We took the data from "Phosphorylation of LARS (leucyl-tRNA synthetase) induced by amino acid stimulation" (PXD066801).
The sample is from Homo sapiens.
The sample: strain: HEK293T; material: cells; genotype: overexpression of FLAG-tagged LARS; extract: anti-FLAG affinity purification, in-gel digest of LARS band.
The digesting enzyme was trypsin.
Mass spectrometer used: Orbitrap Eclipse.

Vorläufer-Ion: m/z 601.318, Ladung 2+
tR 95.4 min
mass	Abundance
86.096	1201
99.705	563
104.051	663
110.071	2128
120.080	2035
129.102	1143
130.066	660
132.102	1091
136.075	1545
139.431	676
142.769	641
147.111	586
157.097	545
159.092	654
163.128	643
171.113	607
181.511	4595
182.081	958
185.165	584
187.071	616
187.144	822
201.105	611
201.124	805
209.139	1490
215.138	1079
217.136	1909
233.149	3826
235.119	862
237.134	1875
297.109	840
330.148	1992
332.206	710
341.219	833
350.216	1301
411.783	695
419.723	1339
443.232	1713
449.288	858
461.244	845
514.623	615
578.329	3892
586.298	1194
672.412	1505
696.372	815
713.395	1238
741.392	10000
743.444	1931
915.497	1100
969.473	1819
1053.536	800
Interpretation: HVLVEYPMTL
Match probability: 0.99
Other contenders: n/a
PTMs: none
Theoretical neutral mass: 1200.6213 Da
Explained intensity: 57%
Bond coverage: 8 of 9
Source protein: Biliverdin reductase A (BLVRA, P53004)
Measured neutral mass: 1200.621 Da
Specificity: one end was not made by the enzyme
Residues the ladder does not order: H1-V2
What each peak is:
ion	m/z
y1	132.102
y2	233.149
y4	461.244
b2	237.134
b3	350.216
b4	449.288
b5	578.329
b6	741.392
b7^2	419.723
b8	969.473
y2-H2O	215.138
y4-H2O	443.232
b3-H2O	332.206
a2	209.139
a6	713.395
internal PMT	330.148
L/I immonium	86.096
M immonium	104.051
H immonium	110.071
Y immonium	136.075